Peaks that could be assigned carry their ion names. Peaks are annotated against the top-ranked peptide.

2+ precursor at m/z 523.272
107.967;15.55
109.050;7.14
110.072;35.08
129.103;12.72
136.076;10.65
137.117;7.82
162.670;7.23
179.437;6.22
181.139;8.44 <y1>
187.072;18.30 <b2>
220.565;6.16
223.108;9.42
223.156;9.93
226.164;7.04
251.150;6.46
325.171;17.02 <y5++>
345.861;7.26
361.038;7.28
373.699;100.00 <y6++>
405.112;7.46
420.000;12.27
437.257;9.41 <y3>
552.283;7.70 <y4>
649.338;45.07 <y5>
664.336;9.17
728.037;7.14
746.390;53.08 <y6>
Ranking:
#1 EGIPPDQQR(+6.02) [99%]
Modifications: a heavy SILAC label on R9; Formula: C37[13C]6H70N14O16; Bonds covered: 6 of 8; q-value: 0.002; Residues the ladder does not order: E1-G2

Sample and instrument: The sample analysed here came from Homo sapiens. Experimental condition: strain: SNU-16; material: cells; health: stomach cancer; fraction: fraction 6. Proteolytic enzyme: trypsin. The fragmentation method was HCD, and the measurements were made on Q Exactive.